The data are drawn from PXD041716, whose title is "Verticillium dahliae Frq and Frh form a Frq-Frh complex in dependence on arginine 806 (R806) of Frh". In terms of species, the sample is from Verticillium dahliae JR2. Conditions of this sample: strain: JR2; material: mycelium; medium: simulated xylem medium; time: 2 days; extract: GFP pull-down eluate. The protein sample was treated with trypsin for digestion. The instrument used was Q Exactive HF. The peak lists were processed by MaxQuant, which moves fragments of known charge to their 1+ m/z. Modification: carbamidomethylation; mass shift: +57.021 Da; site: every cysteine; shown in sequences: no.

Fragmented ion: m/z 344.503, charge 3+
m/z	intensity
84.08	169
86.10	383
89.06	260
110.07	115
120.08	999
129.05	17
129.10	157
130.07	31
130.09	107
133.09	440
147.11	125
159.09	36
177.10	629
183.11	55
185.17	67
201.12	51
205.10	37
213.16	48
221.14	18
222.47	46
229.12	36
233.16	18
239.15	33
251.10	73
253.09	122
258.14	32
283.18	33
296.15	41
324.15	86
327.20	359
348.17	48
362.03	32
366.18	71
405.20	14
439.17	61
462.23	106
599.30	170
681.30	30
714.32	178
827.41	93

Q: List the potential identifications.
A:
  GFLDHWEK: 99%

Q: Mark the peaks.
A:
  120.08 F immonium
  177.10 a2
  86.10 L/I immonium
  714.32 y5
  599.30 y4
  84.08 K-17 immonium
  129.10 y1-18
  147.11 y1
  253.09 internal DH
  110.07 H immonium
  130.09 y1-17
  462.23 y3
  827.41 y6
  324.15 internal HW
  366.18 internal LDH
  439.17 internal DHW
  201.12 internal LD-28
  296.15 internal HW-28
  205.10 b2
  229.12 internal LD
  159.09 W immonium
  258.14 y2-18
  130.07 y2-17^2
  405.20 y6-18^2

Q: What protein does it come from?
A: Vacuolar aminopeptidase 1 (BJF96_g6700, A0AA44WFG0), residues 556 to 563; it is shared, with other genes numbering 1.

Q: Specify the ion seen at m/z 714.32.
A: Peak at m/z 714.32, assigned y5: the last 5 residues (DHWEK), charge 1+.

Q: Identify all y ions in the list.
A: y1, y3, y4, y5 and y6.